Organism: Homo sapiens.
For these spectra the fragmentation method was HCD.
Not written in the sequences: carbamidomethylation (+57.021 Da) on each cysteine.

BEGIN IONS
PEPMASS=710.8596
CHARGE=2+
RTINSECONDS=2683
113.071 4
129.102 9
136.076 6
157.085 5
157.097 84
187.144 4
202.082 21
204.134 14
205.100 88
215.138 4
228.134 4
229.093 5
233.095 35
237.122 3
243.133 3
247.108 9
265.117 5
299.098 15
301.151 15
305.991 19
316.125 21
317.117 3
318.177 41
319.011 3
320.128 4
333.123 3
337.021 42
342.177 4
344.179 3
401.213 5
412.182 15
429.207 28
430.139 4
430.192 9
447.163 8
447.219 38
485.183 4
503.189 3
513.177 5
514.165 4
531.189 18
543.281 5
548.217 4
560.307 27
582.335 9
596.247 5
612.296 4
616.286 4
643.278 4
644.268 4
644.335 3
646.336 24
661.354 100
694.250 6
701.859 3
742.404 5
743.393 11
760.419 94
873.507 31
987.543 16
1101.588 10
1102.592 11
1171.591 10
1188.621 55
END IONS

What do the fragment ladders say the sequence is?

In neutral form, the 2+ precursor at m/z 710.8596 has a mass of 1419.705 Da.

y ions: C-terminus first, starting mass water plus a proton (19.018):
y2 204.134: +185.116 = a gap consistent with G + K
y3 318.177: +114.043 = N
y4 447.219: +129.042 = E
y5 560.307: +113.088 = L/I
y6 661.354: +101.047 = T
y7 760.419: +99.065 = V
y8 873.507: +113.088 = L/I
y9 987.543: +114.036 = N
y10 1101.588: +114.045 = N
y11 1188.621: +87.033 = S
Whole peptide (MH+) minus the last y ion: 232.09 = a gap consistent with M + T

b ions, from the N-terminus, starting at a proton (1.007):
b2 233.095: +232.088 = a gap consistent with M + T
b3 320.128: +87.033 = S
b5 548.217: +228.089 = a gap consistent with M + P, or N + N

That gives [232.088]SNNLVTLEN[185.116]; these steps do not settle the rest. L stands for leucine or isoleucine, which have the same mass.

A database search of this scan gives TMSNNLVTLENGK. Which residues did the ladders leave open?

TM accounts for the 232.088 gap (calc. 232.088).
GK accounts for the 185.116 gap (calc. 185.116).
Calculated mass 1419.703 Da; observed 1419.705 Da.

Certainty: 0.99
Peak labels: 129.102 is y1-18, 187.144 is internal TL-28, 202.082 is internal SN, 204.134 is y2, 205.100 is a2, 215.138 is internal TL, 228.134 is internal NL, 229.093 is internal NN, 233.095 is b2, 243.133 is internal LE, 301.151 is y3-17, 316.125 is internal SNN, 318.177 is y3, 320.128 is b3, 333.123 is internal MSN, 342.177 is internal NNL, 344.179 is internal TLE, 429.207 is y4-18, 430.192 is y4-17, 447.163 is internal MSNN, 447.219 is y4, 531.189 is b5-17, 543.281 is y5-17, 548.217 is b5, 560.307 is y5, 644.268 is b6-17, 661.354 is y6, 701.859 is p-18^2, 742.404 is y7-18, 743.393 is y7-17, 760.419 is y7, 873.507 is y8, 987.543 is y9, 1101.588 is y10, 1102.592 is y10 iso1, 1171.591 is y11-17, 1188.621 is y11